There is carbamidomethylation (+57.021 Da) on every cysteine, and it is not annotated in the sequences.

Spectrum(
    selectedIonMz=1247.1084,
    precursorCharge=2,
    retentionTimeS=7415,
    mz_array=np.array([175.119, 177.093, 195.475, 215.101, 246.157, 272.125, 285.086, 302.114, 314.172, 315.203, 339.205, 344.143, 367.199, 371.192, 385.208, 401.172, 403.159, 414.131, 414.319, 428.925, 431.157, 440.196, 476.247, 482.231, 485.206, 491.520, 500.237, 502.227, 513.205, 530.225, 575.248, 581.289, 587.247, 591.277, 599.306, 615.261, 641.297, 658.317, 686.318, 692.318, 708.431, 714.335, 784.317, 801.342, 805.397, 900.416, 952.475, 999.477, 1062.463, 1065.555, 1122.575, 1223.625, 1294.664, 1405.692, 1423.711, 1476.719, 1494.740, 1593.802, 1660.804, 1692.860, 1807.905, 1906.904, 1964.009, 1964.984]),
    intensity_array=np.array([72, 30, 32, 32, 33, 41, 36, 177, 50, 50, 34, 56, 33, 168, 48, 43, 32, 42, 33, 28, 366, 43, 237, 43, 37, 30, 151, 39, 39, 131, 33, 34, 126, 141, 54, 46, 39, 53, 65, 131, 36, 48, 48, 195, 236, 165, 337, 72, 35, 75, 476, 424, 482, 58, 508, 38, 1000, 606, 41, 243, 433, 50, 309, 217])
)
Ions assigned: [(175.119, "y1 +R"), (246.157, "y2 +A"), (476.247, "y4 +ET"), (591.277, "y5 +D"), (692.318, "y6 +T"), (805.397, "y7 +L"), (952.475, "y8 +F"), (1065.555, "y9 +L"), (1122.575, "y10 +G"), (1223.625, "y11 +T"), (1294.664, "y12 +A"), (1423.711, "y13 +E"), (1494.740, "y14 +A"), (1593.802, "y15 +V"), (1692.860, "y16 +V"), (1807.905, "y17 +D"), (1964.009, "y19 +GV"), (302.114, "b2 +WD"), (431.157, "b3 +E"), (530.225, "b4 +V"), (587.247, "b5 +G"), (686.318, "b6 +V"), (801.342, "b7 +D"), (900.416, "b8 +V"), (999.477, "b9 +V"), (1405.692, "y13-18"), (1476.719, "y14-18"), (403.159, "a3"), (502.227, "a4"), (658.317, "a6"), (215.101, "internal VD"), (272.125, "internal GVD"), (314.172, "internal VDV"), (344.143, "internal DEV"), (371.192, "internal VGVD"), (385.208, "internal EVGV")]
Candidate: WDEVGVDVVAEATGLFLTDETAR (99%)
Molecular formula: C110H169N27O39
Monoisotopic mass: 2492.2071 Da
Mass error: -1.9 ppm
Share of listed intensity explained: 85%
Bonds covered: 20 of 22
Source protein: Glyceraldehyde-3-phosphate dehydrogenase A (gapA, P0A9B4)
Taxon: Escherichia coli

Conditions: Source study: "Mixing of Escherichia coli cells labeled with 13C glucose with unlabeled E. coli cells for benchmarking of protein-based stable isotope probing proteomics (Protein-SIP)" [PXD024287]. The sample originates from Escherichia coli. Conditions of this sample: strain: K-12; material: cell pellet; medium: M9 minimal medium with glucose. Proteins were subjected to digestion with trypsin. Spectra were recorded on Q Exactive Plus using HCD fragmentation.